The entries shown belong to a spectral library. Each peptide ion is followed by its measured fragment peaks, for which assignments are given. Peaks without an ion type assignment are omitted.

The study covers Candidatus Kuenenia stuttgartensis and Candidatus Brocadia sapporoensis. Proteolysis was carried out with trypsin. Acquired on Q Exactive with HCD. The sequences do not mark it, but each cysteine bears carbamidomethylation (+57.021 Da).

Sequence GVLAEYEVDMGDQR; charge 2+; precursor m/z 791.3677
129.103 [100.0%] [a(2)]  136.076 [48.6%] [immonium Y]  157.098 [27.9%] [b(2)]  157.134 [10.2%] [internal LA-CO]  175.120 [34.0%] [y(1)]
185.129 [11.7%] [internal LA]  270.182 [26.6%] [b(3)]  293.115 [14.7%] [internal EY]  303.178 [67.1%] [y(2)]  606.270 [37.4%] [y(5)]
721.300 [10.7%] [y(6)]  820.373 [18.3%] [y(7)]  949.402 [20.0%] [y(8)]  1112.468 [30.6%] [y(9)]  1241.520 [13.3%] [y(10)]
1312.553 [11.9%] [y(11)]
Confidence in the match: 99%

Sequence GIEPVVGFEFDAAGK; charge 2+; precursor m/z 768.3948
120.082 [58.3%] [immonium F]  129.103 [66.4%] [y(1)-H2O]  130.087 [15.5%] [y(1)-NH3]  143.119 [100.0%] [a(2)]  147.113 [20.1%] [y(1)]
169.134 [82.6%] [internal PV-CO]  171.114 [52.0%] [b(2)]  197.130 [67.3%] [internal PV]  204.135 [20.7%] [y(2)]  209.093 [11.2%] [internal EP-H2O]
227.103 [12.4%] [internal EP]  275.172 [13.7%] [y(3)]  296.198 [15.0%] [internal PVV]  346.210 [20.9%] [y(4)]  461.237 [13.4%] [y(5)]
608.307 [16.8%] [y(6)]  884.420 [12.7%] [y(8)]  941.441 [55.5%] [y(9)]  1040.509 [42.2%] [y(10)]  1236.635 [16.3%] [y(12)]
Confidence in the match: 99%